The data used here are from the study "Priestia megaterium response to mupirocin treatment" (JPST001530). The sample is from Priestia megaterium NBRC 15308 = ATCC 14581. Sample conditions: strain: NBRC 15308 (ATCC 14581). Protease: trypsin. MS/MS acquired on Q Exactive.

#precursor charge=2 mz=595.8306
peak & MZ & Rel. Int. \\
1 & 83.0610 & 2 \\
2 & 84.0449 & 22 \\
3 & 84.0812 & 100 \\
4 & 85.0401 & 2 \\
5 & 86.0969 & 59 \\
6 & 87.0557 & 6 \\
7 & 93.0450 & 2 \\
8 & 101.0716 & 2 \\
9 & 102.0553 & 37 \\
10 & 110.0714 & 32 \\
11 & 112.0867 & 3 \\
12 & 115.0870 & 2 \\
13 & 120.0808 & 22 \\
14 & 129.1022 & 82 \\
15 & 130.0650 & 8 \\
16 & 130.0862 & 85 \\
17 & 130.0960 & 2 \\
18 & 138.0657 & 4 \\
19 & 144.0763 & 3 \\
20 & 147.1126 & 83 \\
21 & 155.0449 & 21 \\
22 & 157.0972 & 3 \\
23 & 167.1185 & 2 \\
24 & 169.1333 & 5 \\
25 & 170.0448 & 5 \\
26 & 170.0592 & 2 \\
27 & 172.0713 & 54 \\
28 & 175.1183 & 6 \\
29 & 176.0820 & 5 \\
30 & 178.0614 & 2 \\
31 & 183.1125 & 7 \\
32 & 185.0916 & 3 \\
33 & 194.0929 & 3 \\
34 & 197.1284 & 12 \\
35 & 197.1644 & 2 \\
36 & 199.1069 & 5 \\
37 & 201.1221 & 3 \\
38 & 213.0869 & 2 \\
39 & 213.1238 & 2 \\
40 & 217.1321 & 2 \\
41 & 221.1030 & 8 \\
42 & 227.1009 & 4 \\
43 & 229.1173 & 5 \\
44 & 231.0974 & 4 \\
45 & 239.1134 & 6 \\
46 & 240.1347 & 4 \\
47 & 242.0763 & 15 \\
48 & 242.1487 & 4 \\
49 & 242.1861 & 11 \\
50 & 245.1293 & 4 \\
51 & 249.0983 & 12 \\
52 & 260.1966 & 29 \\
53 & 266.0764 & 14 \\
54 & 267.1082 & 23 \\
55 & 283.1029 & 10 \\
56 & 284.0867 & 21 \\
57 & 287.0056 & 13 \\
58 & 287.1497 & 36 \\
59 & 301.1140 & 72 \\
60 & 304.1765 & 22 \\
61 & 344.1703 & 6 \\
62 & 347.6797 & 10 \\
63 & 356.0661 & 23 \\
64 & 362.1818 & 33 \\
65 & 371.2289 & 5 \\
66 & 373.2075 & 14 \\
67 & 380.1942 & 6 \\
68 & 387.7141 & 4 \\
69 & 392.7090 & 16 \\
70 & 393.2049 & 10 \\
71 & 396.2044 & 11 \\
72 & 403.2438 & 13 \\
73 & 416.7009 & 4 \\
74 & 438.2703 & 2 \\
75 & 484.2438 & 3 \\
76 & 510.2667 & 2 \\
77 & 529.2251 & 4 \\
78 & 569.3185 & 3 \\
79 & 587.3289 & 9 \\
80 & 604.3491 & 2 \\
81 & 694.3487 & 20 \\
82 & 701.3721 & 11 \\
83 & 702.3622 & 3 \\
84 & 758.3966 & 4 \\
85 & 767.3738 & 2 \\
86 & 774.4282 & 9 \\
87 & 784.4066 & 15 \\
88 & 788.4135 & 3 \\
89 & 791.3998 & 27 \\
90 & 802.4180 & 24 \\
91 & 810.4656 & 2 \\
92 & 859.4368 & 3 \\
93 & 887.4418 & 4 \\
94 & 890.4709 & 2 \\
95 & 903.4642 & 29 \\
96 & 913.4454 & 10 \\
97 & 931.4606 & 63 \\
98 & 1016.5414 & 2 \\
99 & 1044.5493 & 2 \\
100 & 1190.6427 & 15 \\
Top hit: FRVPSNTEIK, 0.99
Calculated mass: 1189.6455 Da; Error: +0.9 ppm; Matched intensity: 56%; Bond coverage: 7 of 9; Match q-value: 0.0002; Protein match: Glutamate--tRNA ligase (gltX, A0A0B6ADX5); Location: 157-166; Measured neutral mass: 1189.647 Da
Peak assignments:
imm. K-NH3	84.0812
y1-NH3	130.0862
y1	147.1126
y1-H2O	129.1022
b8	931.4606
imm. L/I	86.0969
imm. E	102.0553
b2-NH3	287.1497
y2	260.1966
a8	903.4642
b7	802.4180
imm. E-H2O	84.0449
b2	304.1765
imm. F	120.0808
b7-H2O++	392.7090
b7-H2O	784.4066
b3	403.2438
b6	701.3721
y2-H2O	242.1861
b8-H2O	913.4454
b5	587.3289
a7	774.4282
imm. N	87.0557
y3-H2O	371.2289
int(PSNTE)	529.2251
b5-H2O	569.3185
y7	788.4135
imm. R-NH3	112.0867
b9	1044.5493